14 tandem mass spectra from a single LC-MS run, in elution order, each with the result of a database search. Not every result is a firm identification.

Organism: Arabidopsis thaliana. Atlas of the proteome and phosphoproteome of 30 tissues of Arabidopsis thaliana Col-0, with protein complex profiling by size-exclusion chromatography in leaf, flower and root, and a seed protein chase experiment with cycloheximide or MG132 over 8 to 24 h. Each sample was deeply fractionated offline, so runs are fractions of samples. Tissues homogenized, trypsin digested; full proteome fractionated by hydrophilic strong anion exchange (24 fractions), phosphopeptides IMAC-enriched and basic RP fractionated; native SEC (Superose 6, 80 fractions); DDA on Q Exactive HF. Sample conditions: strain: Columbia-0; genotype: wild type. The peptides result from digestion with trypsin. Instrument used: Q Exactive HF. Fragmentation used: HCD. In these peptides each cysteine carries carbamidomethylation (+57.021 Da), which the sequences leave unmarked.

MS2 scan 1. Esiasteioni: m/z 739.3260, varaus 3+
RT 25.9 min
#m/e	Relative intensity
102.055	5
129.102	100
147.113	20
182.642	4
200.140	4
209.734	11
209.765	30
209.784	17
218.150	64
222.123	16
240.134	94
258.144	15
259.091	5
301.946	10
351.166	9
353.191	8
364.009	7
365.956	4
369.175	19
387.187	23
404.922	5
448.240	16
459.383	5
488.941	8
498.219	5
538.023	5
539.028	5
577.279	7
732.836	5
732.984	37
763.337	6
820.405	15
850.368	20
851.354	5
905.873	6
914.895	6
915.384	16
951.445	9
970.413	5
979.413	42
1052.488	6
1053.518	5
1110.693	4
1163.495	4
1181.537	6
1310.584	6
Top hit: EKEESSSQEETMDKETEAK picked at isotope +1 (almost certain)
Cleavages seen: 14 of 18 | Stretches of unproven order: E1-K2, S7-Q8, T16-E17
Assigned peaks: 147.113 is y1; 218.150 is y2; 448.240 is y4; 577.279 is y5; 353.191 is y6²⁺; 820.405 is y7; 951.445 is y8; 1052.488 is y9; 1181.537 is y10; 1310.584 is y11; 763.337 is y13²⁺; 850.368 is y15²⁺; 914.895 is y16²⁺; 979.413 is y17²⁺; 258.144 is b2; 387.187 is b3; 129.102 is y1-H2O; 200.140 is y2-H2O; 970.413 is y17-H2O²⁺; 240.134 is b2-H2O; 369.175 is b3-H2O; 498.219 is b4-H2O; 102.055 is a1; 732.984 is prec-H2O³⁺; 259.091 is EE internal

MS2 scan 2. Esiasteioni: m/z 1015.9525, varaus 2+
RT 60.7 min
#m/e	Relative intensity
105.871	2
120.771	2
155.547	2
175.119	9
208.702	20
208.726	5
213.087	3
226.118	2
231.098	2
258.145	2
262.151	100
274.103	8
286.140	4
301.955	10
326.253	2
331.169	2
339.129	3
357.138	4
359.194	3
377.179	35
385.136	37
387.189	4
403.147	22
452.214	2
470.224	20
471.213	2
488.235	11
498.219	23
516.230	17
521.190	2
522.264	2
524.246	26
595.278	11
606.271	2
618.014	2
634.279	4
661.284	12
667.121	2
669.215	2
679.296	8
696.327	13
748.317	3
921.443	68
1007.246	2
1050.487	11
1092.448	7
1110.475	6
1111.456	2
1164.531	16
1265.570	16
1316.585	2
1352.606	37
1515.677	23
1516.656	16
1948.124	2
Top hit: ETGDIYSTNEPQTAFN(+0.98)SR (almost certain)
Precursor mass error: +1.9 ppm | Cleavages seen: 14 of 17 | Stretches of unproven order: E1-T2, G3-D4, P11-Q12
Assigned peaks: 175.119 is y1; 262.151 is y2; 377.179 is y3; 524.246 is y4; 595.278 is y5; 696.327 is y6; 921.443 is y8; 1050.487 is y9; 1164.531 is y10; 1265.570 is y11; 1352.606 is y12; 1515.677 is y13; 231.098 is b2; 403.147 is b4; 516.230 is b5; 679.296 is b6; 213.087 is b2-H2O; 385.136 is b4-H2O; 498.219 is b5-H2O; 661.284 is b6-H2O; 748.317 is b7-H2O; 1092.448 is b10-H2O; 488.235 is a5; 226.118 is PQ internal; 274.103 is TGD internal; 286.140 is GDI internal; 387.189 is TGDI internal

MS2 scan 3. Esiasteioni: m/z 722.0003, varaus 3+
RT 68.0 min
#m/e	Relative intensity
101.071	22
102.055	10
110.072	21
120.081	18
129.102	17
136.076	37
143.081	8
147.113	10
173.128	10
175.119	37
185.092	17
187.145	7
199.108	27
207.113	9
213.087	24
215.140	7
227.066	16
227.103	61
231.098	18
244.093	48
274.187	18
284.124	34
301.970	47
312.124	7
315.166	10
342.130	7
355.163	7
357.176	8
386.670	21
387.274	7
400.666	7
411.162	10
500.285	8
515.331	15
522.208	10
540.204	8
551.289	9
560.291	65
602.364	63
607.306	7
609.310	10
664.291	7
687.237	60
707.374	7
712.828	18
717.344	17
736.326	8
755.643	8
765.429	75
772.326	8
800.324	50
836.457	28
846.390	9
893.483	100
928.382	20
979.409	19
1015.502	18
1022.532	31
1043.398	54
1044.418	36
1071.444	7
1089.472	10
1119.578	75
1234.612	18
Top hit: GTHDEM(+15.99)IQDPEGAYSQLVR picked at isotope +2 (almost certain)
Cleavages seen: 15 of 18 | Stretches of unproven order: G1-D4
Assigned peaks: 175.119 is y1; 274.187 is y2; 387.274 is y3; 515.331 is y4; 602.364 is y5; 765.429 is y6; 836.457 is y7; 893.483 is y8; 1022.532 is y9; 1119.578 is y10; 560.291 is y10²⁺; 1234.612 is y11; 411.162 is b4; 540.204 is b5; 687.237 is b6; 800.324 is b7; 400.666 is b7²⁺; 928.382 is b8; 1043.398 is b9; 522.208 is b9²⁺; 551.289 is y10-H2O²⁺; 736.326 is b7-CH4SO; 979.409 is b9-CH4SO; 772.326 is a7; 185.092 is DP-CO internal; 199.108 is PE-CO internal; 213.087 is DP internal; 227.103 is PE internal; 244.093 is QD internal; 284.124 is PEG internal; 342.130 is DPE internal; 355.163 is PEGA internal; 357.176 is IQD internal; 101.071 is immonium Q; 102.055 is immonium E; 110.072 is immonium H; 136.076 is immonium Y

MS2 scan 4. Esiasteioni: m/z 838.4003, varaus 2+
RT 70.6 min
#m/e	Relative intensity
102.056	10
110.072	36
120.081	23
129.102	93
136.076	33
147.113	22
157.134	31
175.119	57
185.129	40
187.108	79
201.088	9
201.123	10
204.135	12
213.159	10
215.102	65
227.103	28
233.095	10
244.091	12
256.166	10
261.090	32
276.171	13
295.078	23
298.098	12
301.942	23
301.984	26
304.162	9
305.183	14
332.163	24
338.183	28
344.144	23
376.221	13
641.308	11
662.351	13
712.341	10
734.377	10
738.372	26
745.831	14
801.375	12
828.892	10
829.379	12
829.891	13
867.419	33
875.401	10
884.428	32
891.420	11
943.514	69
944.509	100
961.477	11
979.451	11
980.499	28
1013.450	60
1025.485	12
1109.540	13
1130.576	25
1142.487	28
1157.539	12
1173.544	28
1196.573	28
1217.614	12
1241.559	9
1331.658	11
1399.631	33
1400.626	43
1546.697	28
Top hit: KFGTVEPDNYWYR picked at isotope +1 (almost certain)
Cleavages seen: 8 of 12 | Stretches of unproven order: G3-T4, P7-D8, N9-W11
Assigned peaks: 175.119 is y1; 338.183 is y2; 801.375 is y5; 1013.450 is y7; 1142.487 is y8; 1241.559 is y9; 1399.631 is y11; 1546.697 is y12; 276.171 is b2; 662.351 is b6; 828.892 is prec-H2O²⁺; 829.379 is prec-NH3²⁺; 102.056 is immonium E; 120.081 is immonium F; 136.076 is immonium Y; 1400.626 is y11 isotope

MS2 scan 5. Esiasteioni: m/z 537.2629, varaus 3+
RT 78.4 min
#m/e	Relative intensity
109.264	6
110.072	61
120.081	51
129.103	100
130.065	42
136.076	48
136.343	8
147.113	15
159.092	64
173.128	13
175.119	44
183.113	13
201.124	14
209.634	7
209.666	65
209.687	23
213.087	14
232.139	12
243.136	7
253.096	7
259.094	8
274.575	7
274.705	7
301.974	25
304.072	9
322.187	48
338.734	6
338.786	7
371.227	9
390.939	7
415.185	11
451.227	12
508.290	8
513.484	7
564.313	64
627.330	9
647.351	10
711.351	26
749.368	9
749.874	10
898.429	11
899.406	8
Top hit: LKEEPDWM(+15.99)LEFR picked at isotope +1 (almost certain)
Cleavages seen: 6 of 11 | Stretches of unproven order: L1-E3, E4-W7
Assigned peaks: 175.119 is y1; 322.187 is y2; 451.227 is y3; 564.313 is y4; 711.351 is y5; 371.227 is b3; 898.429 is b7; 647.351 is y5-CH4SO; 120.081 is immonium F; 159.092 is immonium W

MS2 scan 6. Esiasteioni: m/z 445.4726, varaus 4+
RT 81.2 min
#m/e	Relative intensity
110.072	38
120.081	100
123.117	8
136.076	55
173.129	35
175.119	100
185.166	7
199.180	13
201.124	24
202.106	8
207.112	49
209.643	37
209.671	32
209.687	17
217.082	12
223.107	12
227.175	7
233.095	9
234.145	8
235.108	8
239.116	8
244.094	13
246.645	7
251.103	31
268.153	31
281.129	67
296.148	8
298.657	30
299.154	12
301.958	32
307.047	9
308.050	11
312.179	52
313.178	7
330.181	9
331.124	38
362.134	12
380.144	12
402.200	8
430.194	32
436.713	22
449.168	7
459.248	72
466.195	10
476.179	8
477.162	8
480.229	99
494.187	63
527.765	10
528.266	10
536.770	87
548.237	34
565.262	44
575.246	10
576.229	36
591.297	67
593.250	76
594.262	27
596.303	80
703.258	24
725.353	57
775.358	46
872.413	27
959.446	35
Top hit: YSENVILSFEHFHR picked at isotope +1 (almost certain)
Cleavages seen: 12 of 13 | Stretches of unproven order: Y1-S2
Assigned peaks: 175.119 is y1; 312.179 is y2; 459.248 is y3; 596.303 is y4; 298.657 is y4²⁺; 725.353 is y5; 872.413 is y6; 436.713 is y6²⁺; 959.446 is y7; 480.229 is y7²⁺; 536.770 is y8²⁺; 251.103 is b2; 380.144 is b3; 494.187 is b4; 593.250 is b5; 527.765 is y8-H2O²⁺; 528.266 is y8-NH3²⁺; 233.095 is b2-H2O; 362.134 is b3-H2O; 476.179 is b4-H2O; 477.162 is b4-NH3; 575.246 is b5-H2O; 576.229 is b5-NH3; 223.107 is a2; 466.195 is a4; 565.262 is a5; 173.129 is LS-CO internal; 199.180 is IL-CO internal; 201.124 is LS internal; 207.112 is SF-CO internal; 217.082 is SE internal; 227.175 is IL internal; 235.108 is SF internal; 244.094 is EN internal; 331.124 is SEN internal; 430.194 is SENV internal; 110.072 is immonium H; 120.081 is immonium F; 136.076 is immonium Y

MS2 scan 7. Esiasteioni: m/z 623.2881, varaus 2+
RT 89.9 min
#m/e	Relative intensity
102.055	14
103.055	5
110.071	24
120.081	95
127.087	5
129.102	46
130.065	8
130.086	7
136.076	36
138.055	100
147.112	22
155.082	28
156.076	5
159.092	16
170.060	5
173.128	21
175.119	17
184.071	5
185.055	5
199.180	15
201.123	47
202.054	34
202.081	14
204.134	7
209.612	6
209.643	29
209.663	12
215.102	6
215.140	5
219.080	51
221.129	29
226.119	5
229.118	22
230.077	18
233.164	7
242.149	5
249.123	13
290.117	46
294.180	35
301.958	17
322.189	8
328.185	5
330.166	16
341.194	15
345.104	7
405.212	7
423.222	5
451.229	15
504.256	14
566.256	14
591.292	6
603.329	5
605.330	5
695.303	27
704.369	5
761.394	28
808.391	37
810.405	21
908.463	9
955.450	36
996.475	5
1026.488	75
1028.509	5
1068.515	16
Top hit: AM(+15.99)AFLEDEFR picked at isotope +1 (almost certain)
Cleavages seen: 8 of 9 | Stretches of unproven order: A1-M2
Assigned peaks: 175.119 is y1; 322.189 is y2; 451.229 is y3; 566.256 is y4; 695.303 is y5; 808.391 is y6; 955.450 is y7; 1026.488 is y8; 219.080 is b2; 290.117 is b3; 155.082 is b2-CH4SO; 226.119 is b3-CH4SO; 102.055 is immonium E; 120.081 is immonium F

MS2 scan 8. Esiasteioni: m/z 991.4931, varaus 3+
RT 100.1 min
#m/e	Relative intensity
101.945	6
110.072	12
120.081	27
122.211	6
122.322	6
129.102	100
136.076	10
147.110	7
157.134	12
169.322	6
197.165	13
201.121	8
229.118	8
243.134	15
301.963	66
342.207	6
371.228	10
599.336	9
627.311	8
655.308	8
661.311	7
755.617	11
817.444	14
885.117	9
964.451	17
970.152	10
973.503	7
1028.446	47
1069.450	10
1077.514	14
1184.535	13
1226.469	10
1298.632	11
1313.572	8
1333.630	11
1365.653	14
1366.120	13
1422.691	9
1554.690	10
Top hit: KIEIDAFPTLMLYNHGVPM(+15.99)EYYGPR picked at isotope +2 (highly likely)
Cleavages seen: 7 of 24 | Stretches of unproven order: K1-E3, I4-D5, A6-F7, P8-N14, G16-V17, P18-E20, Y21-R25
Assigned peaks: 655.308 is y5; 1028.446 is y8; 1184.535 is y10; 661.311 is y11²⁺; 1077.514 is y18²⁺; 371.228 is b3; 599.336 is b5; 817.444 is b7; 964.451 is y8-CH4SO; 110.072 is immonium H; 120.081 is immonium F; 136.076 is immonium Y

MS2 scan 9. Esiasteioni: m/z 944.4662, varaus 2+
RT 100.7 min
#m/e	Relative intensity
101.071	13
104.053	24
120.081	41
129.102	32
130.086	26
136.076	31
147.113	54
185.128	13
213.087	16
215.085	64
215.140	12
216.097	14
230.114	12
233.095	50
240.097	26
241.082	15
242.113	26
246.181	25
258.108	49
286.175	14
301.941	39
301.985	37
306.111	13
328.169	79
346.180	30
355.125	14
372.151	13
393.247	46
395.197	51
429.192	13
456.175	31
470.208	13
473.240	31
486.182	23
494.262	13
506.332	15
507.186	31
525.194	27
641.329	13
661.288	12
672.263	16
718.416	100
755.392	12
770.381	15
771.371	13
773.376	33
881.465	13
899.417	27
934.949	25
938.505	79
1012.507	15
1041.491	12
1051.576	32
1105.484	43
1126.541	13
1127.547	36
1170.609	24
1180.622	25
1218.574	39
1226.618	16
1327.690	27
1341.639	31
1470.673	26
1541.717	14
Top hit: QENTSFELGYPDIFVK picked at isotope +1 (almost certain)
Cleavages seen: 12 of 15 | Stretches of unproven order: Q1-E2, T4-S5, P11-D12
Assigned peaks: 147.113 is y1; 246.181 is y2; 393.247 is y3; 506.332 is y4; 718.416 is y6; 881.465 is y7; 938.505 is y8; 1051.576 is y9; 1180.622 is y10; 1327.690 is y11; 258.108 is b2; 372.151 is b3; 129.102 is y1-H2O; 130.086 is y1-NH3; 240.097 is b2-H2O; 241.082 is b2-NH3; 355.125 is b3-NH3; 456.175 is b4-NH3; 101.071 is a1; 230.114 is a2; 934.949 is prec-H2O²⁺; 473.240 is PDIF internal; 120.081 is immonium F; 136.076 is immonium Y

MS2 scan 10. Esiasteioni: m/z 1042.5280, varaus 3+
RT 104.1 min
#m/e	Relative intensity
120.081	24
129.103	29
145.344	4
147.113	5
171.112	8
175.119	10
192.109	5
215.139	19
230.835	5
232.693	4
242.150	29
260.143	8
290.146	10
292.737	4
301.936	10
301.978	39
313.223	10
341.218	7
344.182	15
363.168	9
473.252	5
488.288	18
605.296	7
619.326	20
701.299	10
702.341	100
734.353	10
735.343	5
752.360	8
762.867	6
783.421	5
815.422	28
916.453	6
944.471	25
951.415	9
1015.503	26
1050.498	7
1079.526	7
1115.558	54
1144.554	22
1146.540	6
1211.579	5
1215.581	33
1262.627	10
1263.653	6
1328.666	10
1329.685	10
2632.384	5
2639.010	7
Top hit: GLAVFMKPPPPEFGGGDVIAEAEIPVTDDR picked at isotope +1 (almost certain)
Cleavages seen: 15 of 29 | Stretches of unproven order: G1-L2, K7-V18, V26-D28
Assigned peaks: 175.119 is y1; 290.146 is y2; 605.296 is y5; 702.341 is y6; 815.422 is y7; 944.471 is y8; 1015.503 is y9; 1144.554 is y10; 1215.581 is y11; 1328.666 is y12; 171.112 is b2; 242.150 is b3; 341.218 is b4; 488.288 is b5; 619.326 is b6; 313.223 is a4; 260.143 is MK internal; 120.081 is immonium F

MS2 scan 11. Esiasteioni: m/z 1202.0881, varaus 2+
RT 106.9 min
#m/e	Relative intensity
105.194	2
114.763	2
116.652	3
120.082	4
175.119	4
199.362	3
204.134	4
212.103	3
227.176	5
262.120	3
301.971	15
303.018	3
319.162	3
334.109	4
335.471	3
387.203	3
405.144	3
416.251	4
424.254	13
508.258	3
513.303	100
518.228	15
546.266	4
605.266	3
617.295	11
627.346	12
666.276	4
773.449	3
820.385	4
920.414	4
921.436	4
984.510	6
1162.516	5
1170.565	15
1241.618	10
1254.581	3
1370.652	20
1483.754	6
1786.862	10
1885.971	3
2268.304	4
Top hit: LADAM(+15.99)VTW(+15.99)IEAWDELNPPTKA (more likely than not)
Assigned peaks: 416.251 is y4; 513.303 is y5; 627.346 is y6; 984.510 is y9; 1170.565 is y10; 1241.618 is y11; 1370.652 is y12; 1483.754 is y13; 1786.862 is y15; 518.228 is b5; 617.295 is b6; 920.414 is b8; 212.103 is NP internal; 334.109 is DAM(+15.99) internal; 405.144 is ADAM(+15.99) internal; 424.254 is PPTK internal

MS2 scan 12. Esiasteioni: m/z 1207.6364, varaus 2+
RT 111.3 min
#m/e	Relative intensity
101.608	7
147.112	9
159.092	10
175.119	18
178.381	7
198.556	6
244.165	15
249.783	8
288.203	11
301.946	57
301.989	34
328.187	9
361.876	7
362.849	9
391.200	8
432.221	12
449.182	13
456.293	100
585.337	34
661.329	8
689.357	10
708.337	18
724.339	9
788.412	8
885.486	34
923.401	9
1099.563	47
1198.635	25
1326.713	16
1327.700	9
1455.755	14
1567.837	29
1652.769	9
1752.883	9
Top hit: VIDWFGQLQQVDVNSVEPAIR picked at isotope +1 (almost certain)
Cleavages seen: 11 of 20 | Stretches of unproven order: V1-D3, W4-F5, G6-Q7, L8-Q9, D12-V13, N14-V16, P18-A19
Assigned peaks: 175.119 is y1; 288.203 is y2; 456.293 is y4; 585.337 is y5; 885.486 is y8; 1099.563 is y10; 1198.635 is y11; 1326.713 is y12; 1567.837 is y14; 328.187 is b3; 661.329 is b5; 449.182 is DWF internal; 159.092 is immonium W

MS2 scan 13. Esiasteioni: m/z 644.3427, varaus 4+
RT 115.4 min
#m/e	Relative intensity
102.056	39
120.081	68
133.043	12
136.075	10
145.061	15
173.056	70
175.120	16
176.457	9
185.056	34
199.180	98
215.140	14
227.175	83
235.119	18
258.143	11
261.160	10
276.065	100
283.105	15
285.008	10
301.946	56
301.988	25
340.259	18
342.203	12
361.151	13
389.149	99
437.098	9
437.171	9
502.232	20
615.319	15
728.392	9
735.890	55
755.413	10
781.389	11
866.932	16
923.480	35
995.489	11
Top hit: CDLILLLFDPHKLDVSDEFKR picked at isotope +1 (almost certain)
Cleavages seen: 10 of 20 | Stretches of unproven order: C1-D2, F8-D9, P10-L13, D14-V15, S16-K20
Assigned peaks: 175.120 is y1; 781.389 is y6; 995.489 is y8; 735.890 is y12²⁺; 866.932 is y14²⁺; 923.480 is y15²⁺; 276.065 is b2; 389.149 is b3; 502.232 is b4; 615.319 is b5; 728.392 is b6; 133.043 is a1; 361.151 is a3; 199.180 is LI-CO internal; 227.175 is LI internal; 235.119 is PH internal; 261.160 is LF internal; 340.259 is LIL internal; 342.203 is DLI internal; 102.056 is immonium E; 120.081 is immonium F

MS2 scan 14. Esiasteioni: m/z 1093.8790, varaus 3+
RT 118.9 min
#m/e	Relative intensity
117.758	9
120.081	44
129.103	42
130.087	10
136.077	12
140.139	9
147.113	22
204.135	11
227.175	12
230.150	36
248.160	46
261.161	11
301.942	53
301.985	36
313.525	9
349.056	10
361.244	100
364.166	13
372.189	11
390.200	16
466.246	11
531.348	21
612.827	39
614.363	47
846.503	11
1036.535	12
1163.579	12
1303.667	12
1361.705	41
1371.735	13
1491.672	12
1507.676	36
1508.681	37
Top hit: ILTKPDQELADFITSVCGQDNSWEGIITK picked at isotope +1 (more likely than not); alternatively ILTKPDQELADFITSVCGQDN(+0.98)SWEGIITK (less likely)
Assigned peaks, taking the likeliest candidate: 147.113 is y1; 248.160 is y2; 361.244 is y3; 531.348 is y5; 1507.676 is y13; 227.175 is b2; 612.827 is b11²⁺; 129.103 is y1-H2O; 130.087 is y1-NH3; 230.150 is y2-H2O; 261.161 is FI internal; 120.081 is immonium F; 1508.681 is y13 isotope